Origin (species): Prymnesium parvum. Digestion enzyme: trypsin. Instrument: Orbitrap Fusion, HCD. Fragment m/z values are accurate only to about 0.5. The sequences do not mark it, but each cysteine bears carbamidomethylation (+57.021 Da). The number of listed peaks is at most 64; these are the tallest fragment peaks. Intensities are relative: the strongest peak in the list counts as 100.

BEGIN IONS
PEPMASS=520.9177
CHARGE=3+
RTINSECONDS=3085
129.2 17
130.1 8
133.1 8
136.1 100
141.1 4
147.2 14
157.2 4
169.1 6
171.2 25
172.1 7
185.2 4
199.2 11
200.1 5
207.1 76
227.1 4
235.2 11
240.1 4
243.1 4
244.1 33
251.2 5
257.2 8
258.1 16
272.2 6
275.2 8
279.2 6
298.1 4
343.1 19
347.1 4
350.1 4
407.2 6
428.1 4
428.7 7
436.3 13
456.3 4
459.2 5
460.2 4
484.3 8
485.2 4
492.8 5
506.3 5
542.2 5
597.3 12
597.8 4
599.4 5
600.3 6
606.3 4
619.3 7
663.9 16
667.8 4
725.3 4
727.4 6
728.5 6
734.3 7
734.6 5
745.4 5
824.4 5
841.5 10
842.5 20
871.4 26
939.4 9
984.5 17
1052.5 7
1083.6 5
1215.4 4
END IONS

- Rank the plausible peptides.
  1. AYDQVIHDCAIQK [firm]

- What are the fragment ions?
  - 136.1: Y immonium
- 207.1: a2+
- 871.4: y7+
- 129.2: y1-H2O+ or y2-H2O++
- 984.5: y8+
- 663.9: y11++
- 258.1: y2-NH3+
- 147.2: y1+
- 436.3: y7++
- 597.3: y10-H2O++
- 235.2: b2+
- 257.2: y2-H2O+
- 275.2: y2+
- 619.3: y5+
- 745.4: y12++
- 459.2: y4+
- 1083.6: y9+
- 492.8: y8++
- 542.2: y9++
- 350.1: b3+
- 606.3: y10++